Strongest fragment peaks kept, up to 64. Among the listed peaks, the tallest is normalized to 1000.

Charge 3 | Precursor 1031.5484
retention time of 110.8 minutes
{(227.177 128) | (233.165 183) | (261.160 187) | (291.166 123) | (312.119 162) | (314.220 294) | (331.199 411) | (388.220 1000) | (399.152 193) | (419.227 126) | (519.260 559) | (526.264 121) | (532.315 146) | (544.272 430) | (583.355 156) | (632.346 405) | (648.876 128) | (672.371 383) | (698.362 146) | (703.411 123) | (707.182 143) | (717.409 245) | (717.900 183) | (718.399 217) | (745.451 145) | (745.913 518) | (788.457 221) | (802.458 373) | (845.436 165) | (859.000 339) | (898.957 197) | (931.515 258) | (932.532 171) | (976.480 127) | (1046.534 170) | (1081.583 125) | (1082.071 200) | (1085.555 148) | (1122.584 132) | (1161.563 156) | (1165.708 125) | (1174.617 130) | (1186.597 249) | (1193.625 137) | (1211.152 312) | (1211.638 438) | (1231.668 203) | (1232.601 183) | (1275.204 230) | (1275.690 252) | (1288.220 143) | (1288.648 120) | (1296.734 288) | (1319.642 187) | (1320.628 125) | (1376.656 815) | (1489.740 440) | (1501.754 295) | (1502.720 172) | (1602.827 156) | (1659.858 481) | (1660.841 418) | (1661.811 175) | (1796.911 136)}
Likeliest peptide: DDK(+57.02)KKPVALLMHGLLGSADDWLLMGPSK 0.35; or DDKK(+57.02)KPVALLMHGLLGSADDWLLMGPSK 0.25
These differ only in where the modification sits.
Neutral mass: 3091.623 Da
Fragment ions for the leading candidate: 388.220 is y(4), 1376.656 is y(13), 519.260 is y(5), 745.913 is b(13)^2, 1659.858 is y(16), 1489.740 is y(14), 544.272 is b(4), 331.199 is y(3), 632.346 is y(6), 672.371 is b(5), 802.458 is b(14)^2, 859.000 is b(15)^2, 1211.152 is y(23)^2, 314.220 is internal-K(+57.02)K, 1296.734 is b(11), 931.515 is y(8), 717.409 is b(12)^2, 1275.204 is y(24)^2, 898.957 is y(17)^2, 399.152 is b(3)-NH3, 1319.642 is y(12), 1232.601 is y(11), 1046.534 is y(9), 1602.827 is y(15), 1161.563 is y(10), 583.355 is b(10)^2, 1796.911 is y(17), 1174.617 is b(21)^2, 227.177 is internal-LL, 648.876 is b(11)^2, 1165.708 is b(10), 1081.583 is b(20)^2, 526.264 is b(4)-H2O

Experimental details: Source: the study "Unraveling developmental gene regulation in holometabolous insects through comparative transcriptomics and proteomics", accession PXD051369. Organism of origin: Bombyx mori. Experimental condition: material: whole animal; time: egg, freshly laid (white); stage: egg. Protease: trypsin. MS2 spectra: HCD, acquired on Orbitrap Exploris 480.